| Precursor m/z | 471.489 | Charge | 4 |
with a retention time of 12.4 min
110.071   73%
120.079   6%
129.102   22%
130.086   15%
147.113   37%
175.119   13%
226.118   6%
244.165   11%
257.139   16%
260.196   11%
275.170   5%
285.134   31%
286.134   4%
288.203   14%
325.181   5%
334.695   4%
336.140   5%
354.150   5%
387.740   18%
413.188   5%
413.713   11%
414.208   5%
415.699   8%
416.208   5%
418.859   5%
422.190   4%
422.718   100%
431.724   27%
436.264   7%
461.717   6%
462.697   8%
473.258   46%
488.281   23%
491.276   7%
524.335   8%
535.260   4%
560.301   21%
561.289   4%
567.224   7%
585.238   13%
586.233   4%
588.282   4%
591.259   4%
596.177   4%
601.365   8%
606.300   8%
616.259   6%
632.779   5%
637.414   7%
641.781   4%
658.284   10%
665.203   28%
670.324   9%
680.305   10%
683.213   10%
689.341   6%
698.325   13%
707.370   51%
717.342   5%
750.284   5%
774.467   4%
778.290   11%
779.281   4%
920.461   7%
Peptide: GRSEADHDKNATIAELR
ID confidence: 90%
Lower-ranked matches: none in contention
Monoisotopic mass: 1881.9293 Da
Share of listed intensity explained: 20%
Bond coverage: 6 of 16
Observed mass: 1881.927 Da
Stretches of unproven order: G1-D6, H7-A11, A14-E15
Peak labels: y_1 +R at 175.119 | y_2 +L at 288.203 | y_4 +AE at 488.281 | y_5 +I at 601.365 | b_6 at 616.259 | b_11++ at 591.259 | b_12++ +T at 641.781 | b_13++ +I at 698.325 | b_12-H2O++ at 632.779 | b_13-H2O++ at 689.341 | imm. H at 110.071

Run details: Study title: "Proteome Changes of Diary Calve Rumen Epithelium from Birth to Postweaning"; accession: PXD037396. This sample is of Bos taurus origin. Recorded for this sample: strain: Holstein; material: rumen epithelium. Digestion was done with trypsin. Acquisition: HCD on Q Exactive HF.